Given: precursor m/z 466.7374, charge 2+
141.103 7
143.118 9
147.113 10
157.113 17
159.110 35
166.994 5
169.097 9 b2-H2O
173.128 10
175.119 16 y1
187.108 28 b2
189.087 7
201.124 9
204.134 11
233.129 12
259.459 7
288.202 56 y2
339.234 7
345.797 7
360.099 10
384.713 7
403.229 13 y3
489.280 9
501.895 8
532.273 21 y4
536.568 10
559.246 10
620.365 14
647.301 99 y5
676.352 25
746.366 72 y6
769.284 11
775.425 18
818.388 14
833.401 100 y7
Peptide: VSVDEDLR
Chance of being right: 0.99
Other candidates: nothing close
Mass error: -0.9 ppm; Matched intensity: 59%; Residues the ladder does not order: none

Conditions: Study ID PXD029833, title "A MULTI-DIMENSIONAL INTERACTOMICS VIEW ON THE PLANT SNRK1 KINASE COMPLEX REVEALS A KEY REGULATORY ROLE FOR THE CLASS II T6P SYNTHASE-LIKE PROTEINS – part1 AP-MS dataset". The sample analysed here came from Arabidopsis thaliana. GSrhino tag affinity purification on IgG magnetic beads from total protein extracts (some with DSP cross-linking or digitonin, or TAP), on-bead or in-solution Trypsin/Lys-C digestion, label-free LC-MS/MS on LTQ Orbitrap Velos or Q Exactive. The enzyme used for digestion was trypsin.